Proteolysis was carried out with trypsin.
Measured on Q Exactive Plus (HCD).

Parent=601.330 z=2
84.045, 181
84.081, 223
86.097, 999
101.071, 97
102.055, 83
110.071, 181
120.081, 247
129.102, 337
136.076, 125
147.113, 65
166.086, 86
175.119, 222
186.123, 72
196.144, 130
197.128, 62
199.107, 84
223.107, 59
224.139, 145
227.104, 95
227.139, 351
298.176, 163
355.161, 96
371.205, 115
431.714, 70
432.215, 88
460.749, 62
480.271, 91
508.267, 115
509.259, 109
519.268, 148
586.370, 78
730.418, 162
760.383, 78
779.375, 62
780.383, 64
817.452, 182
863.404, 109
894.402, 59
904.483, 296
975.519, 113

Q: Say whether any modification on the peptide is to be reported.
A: Yes. Mods: acetylation on the N-terminus.

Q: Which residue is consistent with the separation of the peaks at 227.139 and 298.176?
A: The gap comes to 71.037. The residue that fits is alanine (A), residue mass 71.037.

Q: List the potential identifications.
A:
1. (ac)-ALASSGSGAGLLR	confident

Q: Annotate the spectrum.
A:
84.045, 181 unknown
84.081, 223 unknown
86.097, 999 L/I immonium
101.071, 97 unknown
102.055, 83 unknown
110.071, 181 unknown
120.081, 247 unknown
129.102, 337 unknown
136.076, 125 unknown
147.113, 65 unknown
166.086, 86 unknown
175.119, 222 y1
186.123, 72 unknown
196.144, 130 unknown
197.128, 62 unknown
199.107, 84 unknown
223.107, 59 unknown
224.139, 145 unknown
227.104, 95 unknown
227.139, 351 b2
298.176, 163 b3
355.161, 96 unknown
371.205, 115 unknown
431.714, 70 unknown
432.215, 88 unknown
460.749, 62 unknown
480.271, 91 unknown
508.267, 115 unknown
509.259, 109 unknown
519.268, 148 unknown
586.370, 78 y6
730.418, 162 y8
760.383, 78 unknown
779.375, 62 unknown
780.383, 64 unknown
817.452, 182 y9
863.404, 109 unknown
894.402, 59 unknown
904.483, 296 y10
975.519, 113 y11

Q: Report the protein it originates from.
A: 5'-deoxynucleotidase HDDC2 (Hddc2, Q3SXD3), residues 2 to 14.

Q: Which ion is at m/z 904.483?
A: m/z 904.483 is y10: the last 10 residues (SSGSGAGLLR), charge 1+.